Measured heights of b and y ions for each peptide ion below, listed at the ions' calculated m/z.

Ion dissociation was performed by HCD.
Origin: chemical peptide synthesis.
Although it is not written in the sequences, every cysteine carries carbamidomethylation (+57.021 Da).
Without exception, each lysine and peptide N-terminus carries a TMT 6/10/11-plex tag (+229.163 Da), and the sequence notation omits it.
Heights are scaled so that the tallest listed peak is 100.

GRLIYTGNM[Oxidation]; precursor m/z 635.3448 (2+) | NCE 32
pic 166.0532 / 31 y1
pic 280.0962 / 12 y2
pic 335.2341 / 10 b4 2+
pic 337.1176 / 9 y3
pic 416.7657 / 18 b5 2+
pic 443.2928 / 7 b2
pic 467.2896 / 13 b6 2+
pic 495.8003 / 21 b7 2+
pic 552.8218 / 100 b8 2+
pic 669.4609 / 16 b4
pic 832.5242 / 17 b5
pic 933.5719 / 17 b6
pic 990.5934 / 28 b7
pic 1104.6364 / 29 b8

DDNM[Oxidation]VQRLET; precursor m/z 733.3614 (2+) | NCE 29
pic 345.1971 / 43 b1
pic 460.2241 / 100 b2
pic 518.2933 / 8 y4
pic 552.7689 / 35 b7 2+
pic 574.2670 / 13 b3
pic 609.3109 / 11 b8 2+
pic 646.3519 / 4 y5
pic 673.8322 / 90 b9 2+
pic 721.3024 / 15 b4
pic 745.4203 / 12 y6
pic 820.3708 / 19 b5
pic 948.4294 / 9 b6
pic 1006.4986 / 33 y8
pic 1121.5255 / 10 y9

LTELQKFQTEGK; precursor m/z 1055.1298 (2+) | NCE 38
pic 343.2543 / 66 b1
pic 376.2757 / 53 y1
pic 433.2972 / 100 y2
pic 444.3019 / 33 b2
pic 562.3398 / 38 y3
pic 573.3445 / 90 b3
pic 586.3762 / 11 b6 2+
pic 648.3898 / 9 y7 2+
pic 663.3875 / 49 y4
pic 686.4286 / 55 b4
pic 712.4191 / 12 y8 2+
pic 723.9397 / 20 b8 2+
pic 768.9611 / 31 y9 2+
pic 774.4635 / 12 b9 2+
pic 791.4460 / 35 y5
pic 814.4872 / 50 b5
pic 838.9848 / 12 b10 2+
pic 867.4955 / 10 b11 2+
pic 884.0063 / 19 y11 2+
pic 938.5145 / 57 y6
pic 1171.7451 / 38 b6
pic 1295.7723 / 19 y7
pic 1318.8135 / 15 b7
pic 1423.8309 / 15 y8
pic 1446.8721 / 18 b8
pic 1536.9150 / 11 y9

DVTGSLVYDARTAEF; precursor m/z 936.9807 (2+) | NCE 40
pic 166.0863 / 4 y1
pic 295.1288 / 3 y2
pic 345.1971 / 91 b1
pic 444.2656 / 23 b2
pic 467.2137 / 1 y4
pic 545.3132 / 16 b3
pic 602.3347 / 13 b4
pic 623.3148 / 4 y5
pic 689.3668 / 43 b5
pic 694.3519 / 100 y6
pic 703.8775 / 4 b11 2+
pic 802.4508 / 38 b6
pic 809.3788 / 4 y7
pic 854.4412 / 3 b14 2+
pic 901.5192 / 22 b7
pic 972.4421 / 3 y8
pic 1064.5825 / 3 b8
pic 1071.5105 / 3 y9
pic 1179.6095 / 12 b9
pic 1184.5946 / 2 y10
pic 1250.6466 / 2 b10
pic 1271.6266 / 2 y11
pic 1328.6481 / 4 y12
pic 1429.6958 / 5 y13
pic 1528.7642 / 6 y14

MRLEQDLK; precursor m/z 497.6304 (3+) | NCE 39
pic 259.1595 / 27 b2 2+
pic 361.2107 / 23 b1
pic 366.7263 / 10 y4 2+
pic 376.2757 / 95 y1
pic 380.2229 / 28 b4 2+
pic 444.2522 / 13 b5 2+
pic 489.3598 / 75 y2
pic 501.7656 / 100 b6 2+
pic 517.3118 / 5 b2
pic 558.3077 / 10 b7 2+
pic 565.8402 / 5 y7 2+
pic 604.3867 / 30 y3
pic 732.4453 / 18 y4
pic 759.4385 / 12 b4
pic 861.4879 / 7 y5
pic 887.4970 / 4 b5
pic 974.5720 / 8 y6
pic 1002.5240 / 37 b6
pic 1115.6080 / 5 b7

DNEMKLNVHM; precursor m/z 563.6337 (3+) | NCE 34
pic 150.0583 / 1 y1
pic 287.1172 / 22 y2
pic 345.1971 / 4 b1
pic 386.1856 / 1 y3
pic 459.2401 / 2 b2
pic 538.7942 / 30 b5 2+
pic 588.2827 / 8 b3
pic 595.3362 / 19 b6 2+
pic 652.3577 / 100 b7 2+
pic 701.8918 / 31 b8 2+
pic 719.3232 / 1 b4